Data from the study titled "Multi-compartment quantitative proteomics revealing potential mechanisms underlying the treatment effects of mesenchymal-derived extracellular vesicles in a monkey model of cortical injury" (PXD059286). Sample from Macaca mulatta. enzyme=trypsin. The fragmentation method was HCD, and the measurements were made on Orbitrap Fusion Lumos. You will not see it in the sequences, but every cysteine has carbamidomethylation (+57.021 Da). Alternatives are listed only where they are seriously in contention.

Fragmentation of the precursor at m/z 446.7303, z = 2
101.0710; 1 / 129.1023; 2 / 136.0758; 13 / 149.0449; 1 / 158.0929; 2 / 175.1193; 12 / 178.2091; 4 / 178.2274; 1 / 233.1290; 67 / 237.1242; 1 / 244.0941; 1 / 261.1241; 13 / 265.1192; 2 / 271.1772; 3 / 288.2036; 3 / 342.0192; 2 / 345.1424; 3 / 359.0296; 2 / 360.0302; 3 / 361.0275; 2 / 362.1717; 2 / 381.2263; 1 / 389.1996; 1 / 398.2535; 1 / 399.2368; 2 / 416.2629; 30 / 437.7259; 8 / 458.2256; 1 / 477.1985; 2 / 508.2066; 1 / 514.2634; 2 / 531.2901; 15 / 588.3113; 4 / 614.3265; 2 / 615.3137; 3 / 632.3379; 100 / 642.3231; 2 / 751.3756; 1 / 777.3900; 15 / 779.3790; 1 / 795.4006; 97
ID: PYTDQLR [0.99]
Chemical formula: C39H61N11O13; Calculated mass: 891.4450 Da; Error: +1.1 ppm; Intensity explained: 94%; Measured neutral mass: 891.446 Da; Specificity: one end was not made by the enzyme
Explained peaks:
imm. Q: 101.0710
imm. Y: 136.0758
y1-NH3: 158.0929
y1: 175.1193
a2: 233.1290
internal-YT-CO: 237.1242
internal-DQ: 244.0941
b2: 261.1241
internal-YT: 265.1192
y2-NH3: 271.1772
y2: 288.2036
internal-TDQ: 345.1424
b3: 362.1717
y6-H2O++: 389.1996
y3-H2O: 398.2535
y3-NH3: 399.2368
y3: 416.2629
parent-H2O++: 437.7259
internal-TDQL: 458.2256
b4: 477.1985
internal-YTDQ: 508.2066
y4-NH3: 514.2634
y4: 531.2901
y5-H2O: 614.3265
y5-NH3: 615.3137
y5: 632.3379
y6-H2O: 777.3900
y6: 795.4006